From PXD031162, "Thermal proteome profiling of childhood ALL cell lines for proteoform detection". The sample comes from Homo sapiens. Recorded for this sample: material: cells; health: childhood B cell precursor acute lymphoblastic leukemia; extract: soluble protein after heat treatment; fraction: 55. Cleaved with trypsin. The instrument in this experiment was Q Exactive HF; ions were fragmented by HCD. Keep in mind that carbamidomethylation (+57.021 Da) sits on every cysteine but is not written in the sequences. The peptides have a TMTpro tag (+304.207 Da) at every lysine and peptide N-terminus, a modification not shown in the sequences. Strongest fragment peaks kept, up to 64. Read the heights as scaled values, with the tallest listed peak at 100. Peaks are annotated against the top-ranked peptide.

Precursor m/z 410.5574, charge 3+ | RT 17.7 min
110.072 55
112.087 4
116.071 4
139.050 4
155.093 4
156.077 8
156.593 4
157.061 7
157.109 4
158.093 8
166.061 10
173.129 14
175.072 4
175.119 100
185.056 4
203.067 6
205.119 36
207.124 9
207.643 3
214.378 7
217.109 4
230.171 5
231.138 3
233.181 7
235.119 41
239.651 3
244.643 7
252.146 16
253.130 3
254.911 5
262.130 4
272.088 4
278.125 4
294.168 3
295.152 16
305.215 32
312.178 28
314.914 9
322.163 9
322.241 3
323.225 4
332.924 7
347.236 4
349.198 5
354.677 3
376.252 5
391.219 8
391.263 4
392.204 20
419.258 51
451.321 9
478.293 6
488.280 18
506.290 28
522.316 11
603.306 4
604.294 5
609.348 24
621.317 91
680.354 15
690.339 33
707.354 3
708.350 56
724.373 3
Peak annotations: 175.119 [y1] | 621.317 [b3] | 708.350 [b4] | 110.072 [immonium H] | 419.258 [b1] | 235.119 [int(PH)] | 205.119 [y3^2] | 690.339 [b4-H2O] | 305.215 [cleaved tag] | 312.178 [y2] | 506.290 [b2] | 609.348 [y5] | 392.204 [y3-NH3] | 488.280 [b2-H2O] | 295.152 [y2-NH3] | 680.354 [a4] | 522.316 [y4] | 207.124 [int(PH-CO)] | 391.219 [y3-H2O] | 158.093 [y1-NH3] | 203.067 [int(SD)] | 478.293 [a2] | 604.294 [b3-NH3] | 603.306 [b3-H2O] | 175.072 [int(SD-CO)] | 157.109 [y1-H2O] | 391.263 [a1] | 156.593 [y2^2] | 112.087 [immonium R-NH3] | 185.056 [int(SD-H2O)] | 294.168 [y2-H2O] | 724.373 [y6] | 707.354 [y6-NH3]
Sequence: NSDSLPHR [near certain, 99%]
PTMs: only the fixed ones
Theoretical neutral mass: 1228.6485 Da
Bond coverage: 7 of 7
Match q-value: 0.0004
Protein match: N-alpha-acetyltransferase 15, NatA auxiliary subunit (NAA15, Q9BXJ9)
Protein positions: 758-765
Protein's organism: Homo sapiens
Measured neutral mass: 1228.650 Da